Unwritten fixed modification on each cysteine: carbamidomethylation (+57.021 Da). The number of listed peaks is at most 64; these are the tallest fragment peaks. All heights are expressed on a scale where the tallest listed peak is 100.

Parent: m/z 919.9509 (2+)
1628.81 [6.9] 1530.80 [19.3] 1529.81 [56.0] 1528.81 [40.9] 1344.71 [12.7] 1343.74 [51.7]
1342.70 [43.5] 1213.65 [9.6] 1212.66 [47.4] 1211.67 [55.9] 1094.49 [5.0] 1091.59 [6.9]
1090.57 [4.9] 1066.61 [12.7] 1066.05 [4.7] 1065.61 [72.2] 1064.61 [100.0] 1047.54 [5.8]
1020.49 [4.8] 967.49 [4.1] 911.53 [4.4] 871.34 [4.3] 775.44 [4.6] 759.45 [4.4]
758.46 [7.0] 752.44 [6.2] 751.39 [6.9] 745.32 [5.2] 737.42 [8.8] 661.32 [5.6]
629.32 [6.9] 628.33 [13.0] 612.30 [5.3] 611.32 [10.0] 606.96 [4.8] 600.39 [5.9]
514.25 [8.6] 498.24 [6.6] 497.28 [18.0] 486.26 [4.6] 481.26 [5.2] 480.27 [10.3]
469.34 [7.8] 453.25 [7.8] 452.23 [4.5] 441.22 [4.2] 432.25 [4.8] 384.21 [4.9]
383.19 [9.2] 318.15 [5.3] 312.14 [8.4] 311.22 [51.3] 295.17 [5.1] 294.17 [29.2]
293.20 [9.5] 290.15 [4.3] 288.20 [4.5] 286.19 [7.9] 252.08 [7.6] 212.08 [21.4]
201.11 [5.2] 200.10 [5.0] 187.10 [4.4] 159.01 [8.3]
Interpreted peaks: {"288.20": "y2", "737.42": "y6", "967.49": "y8", "1064.61": "y9", "1211.67": "y10", "1342.70": "y11", "1528.81": "y12", "212.08": "b2", "311.22": "b3", "497.28": "b4", "628.33": "b5", "775.44": "b6", "1047.54": "y9-17", "293.20": "b3-18", "294.17": "b3-17", "480.27": "b4-17", "611.32": "b5-17", "758.46": "b6-17", "469.34": "a4", "600.39": "a5", "159.01": "W immonium", "498.24": "b4+i", "612.30": "b5-17+i", "629.32": "b5+i", "759.45": "b6-17+i", "1065.61": "y9+i", "1212.66": "y10+i"}
First choice: NPVWMFPTESTNFLR
Probability correct: 0.99
Modified residues: none | Formula: C85H123N21O23S | Calculated monoisotopic mass: 1837.8821 Da | Matched intensity: 64% | Species: Nitrosopumilus maritimus | Neutral mass: 1837.887 Da

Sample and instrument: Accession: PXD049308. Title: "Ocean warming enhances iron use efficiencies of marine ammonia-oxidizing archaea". Taxonomy: Nitrosopumilus maritimus SCM1. Recorded for this sample: strain: SCM1; material: whole cells; medium: trace metal clean medium with 1 mM ammonia. Cleaved with trypsin. Run on Orbitrap Fusion. The fragment scans are low resolution (about ±0.5 m/z).